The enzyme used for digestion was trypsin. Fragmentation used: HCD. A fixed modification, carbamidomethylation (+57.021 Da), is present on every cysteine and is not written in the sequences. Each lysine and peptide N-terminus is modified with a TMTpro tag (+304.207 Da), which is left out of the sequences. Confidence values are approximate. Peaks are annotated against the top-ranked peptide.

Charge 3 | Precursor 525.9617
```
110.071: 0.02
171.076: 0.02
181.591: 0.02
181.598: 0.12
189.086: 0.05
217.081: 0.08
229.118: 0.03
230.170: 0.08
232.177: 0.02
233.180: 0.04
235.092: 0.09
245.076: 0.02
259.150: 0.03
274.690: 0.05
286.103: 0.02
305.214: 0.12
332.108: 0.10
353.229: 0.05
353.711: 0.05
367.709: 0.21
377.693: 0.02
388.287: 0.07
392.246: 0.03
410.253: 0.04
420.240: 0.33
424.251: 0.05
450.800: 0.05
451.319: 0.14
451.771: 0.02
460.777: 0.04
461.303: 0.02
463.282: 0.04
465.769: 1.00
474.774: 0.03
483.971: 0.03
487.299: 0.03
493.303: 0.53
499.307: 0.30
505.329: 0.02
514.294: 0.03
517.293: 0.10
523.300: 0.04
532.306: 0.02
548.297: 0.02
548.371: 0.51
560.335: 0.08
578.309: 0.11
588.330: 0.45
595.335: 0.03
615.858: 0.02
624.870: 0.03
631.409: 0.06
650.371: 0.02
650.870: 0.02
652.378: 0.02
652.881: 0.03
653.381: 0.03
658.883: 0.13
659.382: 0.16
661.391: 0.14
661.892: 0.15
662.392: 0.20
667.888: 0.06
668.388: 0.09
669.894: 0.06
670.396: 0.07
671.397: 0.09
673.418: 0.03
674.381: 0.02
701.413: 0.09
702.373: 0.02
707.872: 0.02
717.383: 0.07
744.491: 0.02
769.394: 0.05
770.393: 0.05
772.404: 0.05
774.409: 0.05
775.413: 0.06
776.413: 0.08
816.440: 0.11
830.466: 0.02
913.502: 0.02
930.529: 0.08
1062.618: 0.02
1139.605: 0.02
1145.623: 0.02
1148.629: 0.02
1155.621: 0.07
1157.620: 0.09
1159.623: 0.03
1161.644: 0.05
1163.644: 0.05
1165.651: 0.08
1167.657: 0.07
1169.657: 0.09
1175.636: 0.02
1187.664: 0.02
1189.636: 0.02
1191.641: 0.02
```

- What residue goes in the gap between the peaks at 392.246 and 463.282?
  With a residue mass of 71.037, alanine (A) matches the gap of 71.036.

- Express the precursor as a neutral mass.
  The neutral mass is 1574.863 Da, from (m/z − 1.00728) × 3.

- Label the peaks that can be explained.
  {"451.319": "y1 +K", "548.371": "y2 +P", "274.690": "y2++", "392.246": "b1 +S", "463.282": "b2 +A", "578.309": "b3 +D", "367.709": "b4++ +R", "424.251": "b5++ +L", "631.409": "y3-H3PO4", "744.491": "y4-H3PO4", "450.800": "y5-H3PO4++", "548.297": "y6-H2O++", "717.383": "b4-NH3", "830.466": "b5-NH3", "930.529": "b6-H3PO4", "465.769": "b6-H3PO4++", "514.294": "b7-H3PO4++", "493.303": "parent-H3PO4+++", "305.214": "whole tag"}

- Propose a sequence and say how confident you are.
  SADRLT[Phospho]PK - 0.99